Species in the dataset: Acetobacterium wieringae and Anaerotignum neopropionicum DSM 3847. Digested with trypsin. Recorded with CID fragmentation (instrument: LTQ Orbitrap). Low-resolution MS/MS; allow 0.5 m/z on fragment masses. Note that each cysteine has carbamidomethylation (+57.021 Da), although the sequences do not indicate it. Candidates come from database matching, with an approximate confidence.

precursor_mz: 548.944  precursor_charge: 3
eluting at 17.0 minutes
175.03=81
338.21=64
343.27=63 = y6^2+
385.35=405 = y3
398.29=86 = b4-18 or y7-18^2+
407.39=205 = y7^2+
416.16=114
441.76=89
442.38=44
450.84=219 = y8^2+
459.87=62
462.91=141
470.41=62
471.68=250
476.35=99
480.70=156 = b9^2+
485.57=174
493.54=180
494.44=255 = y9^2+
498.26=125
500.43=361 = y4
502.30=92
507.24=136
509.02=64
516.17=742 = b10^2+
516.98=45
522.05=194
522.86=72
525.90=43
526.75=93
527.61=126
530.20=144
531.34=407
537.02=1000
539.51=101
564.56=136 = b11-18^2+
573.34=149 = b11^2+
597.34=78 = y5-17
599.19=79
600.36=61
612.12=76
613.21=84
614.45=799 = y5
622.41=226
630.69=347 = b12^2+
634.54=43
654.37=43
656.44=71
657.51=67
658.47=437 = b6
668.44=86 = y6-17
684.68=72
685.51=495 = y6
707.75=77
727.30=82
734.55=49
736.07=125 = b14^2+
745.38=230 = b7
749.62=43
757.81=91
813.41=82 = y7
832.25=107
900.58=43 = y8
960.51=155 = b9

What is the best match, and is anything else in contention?
KASEEISSQANDPIR
Conf.: 99%